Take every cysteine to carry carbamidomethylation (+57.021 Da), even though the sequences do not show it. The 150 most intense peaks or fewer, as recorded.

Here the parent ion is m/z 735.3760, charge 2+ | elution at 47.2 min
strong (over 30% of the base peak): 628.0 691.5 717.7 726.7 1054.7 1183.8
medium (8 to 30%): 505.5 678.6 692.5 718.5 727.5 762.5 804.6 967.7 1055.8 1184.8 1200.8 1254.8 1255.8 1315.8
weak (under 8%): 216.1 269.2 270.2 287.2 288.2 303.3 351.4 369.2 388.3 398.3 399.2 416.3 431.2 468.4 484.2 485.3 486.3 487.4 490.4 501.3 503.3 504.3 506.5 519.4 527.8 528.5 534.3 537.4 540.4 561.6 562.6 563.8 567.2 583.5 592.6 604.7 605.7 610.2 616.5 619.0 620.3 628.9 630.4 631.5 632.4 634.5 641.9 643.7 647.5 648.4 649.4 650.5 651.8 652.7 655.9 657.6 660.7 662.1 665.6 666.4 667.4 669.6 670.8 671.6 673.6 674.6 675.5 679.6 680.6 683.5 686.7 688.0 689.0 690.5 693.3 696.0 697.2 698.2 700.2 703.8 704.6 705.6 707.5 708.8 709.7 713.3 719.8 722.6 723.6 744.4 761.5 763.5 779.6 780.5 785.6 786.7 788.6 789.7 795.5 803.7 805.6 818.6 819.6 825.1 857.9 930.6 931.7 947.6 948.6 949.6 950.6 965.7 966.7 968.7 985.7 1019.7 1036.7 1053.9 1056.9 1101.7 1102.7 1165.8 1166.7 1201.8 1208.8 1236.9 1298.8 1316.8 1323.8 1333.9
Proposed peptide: NTAESYLGEK(+8.01)VDK(+8.01) - confident
PTMs: a heavy SILAC label on K10 and a heavy SILAC label on K13; Molecular formula: C50[13C]12H100N12[15N]4O24; Matched intensity: 61%; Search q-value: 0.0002; Source protein: Chaperone protein DnaK (dnaK, A6QHC3); Location: 99-111; Taxon: Staphylococcus aureus; Precursor neutral mass: 1468.737 Da; Residues the ladder does not order: none
Fragment assignments:
287.2 b(3)
351.4 y(3)-H2O
398.3 b(4)-H2O
416.3 b(4)
485.3 b(5)-H2O
487.4 y(4)-H2O
503.3 b(5)
505.5 y(4)
506.5 y(4) isotope
628.0 y(11)++
634.5 y(5)
648.4 b(6)-H2O
666.4 b(6)
667.4 b(6) isotope
673.6 y(6)-H2O
678.6 y(12)++
691.5 y(6)
692.5 y(6) isotope
726.7 p-H2O++
761.5 b(7)-H2O
762.5 b(7)-NH3
763.5 b(7)-NH3 isotope
779.6 b(7)
786.7 y(7)-H2O
804.6 y(7)
805.6 y(7) isotope
947.6 b(9)-H2O
948.6 b(9)-NH3
965.7 b(9)
967.7 y(8)
968.7 y(8) isotope
1036.7 y(9)-H2O
1054.7 y(9)
1055.8 y(9) isotope
1101.7 b(10)
1102.7 b(10) isotope
1165.8 y(10)-H2O
1183.8 y(10)
1184.8 y(10) isotope
1200.8 b(11)
1201.8 b(11) isotope
1254.8 y(11)
1255.8 y(11) isotope
1315.8 b(12)
1316.8 b(12) isotope

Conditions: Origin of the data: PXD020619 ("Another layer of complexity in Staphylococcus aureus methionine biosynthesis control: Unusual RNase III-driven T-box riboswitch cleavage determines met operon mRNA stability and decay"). In terms of species, the sample is from Staphylococcus aureus subsp. aureus str. Newman. The proteins had been digested by trypsin. Fragment ions were generated by CID. Fragment m/z values are accurate only to about 0.5.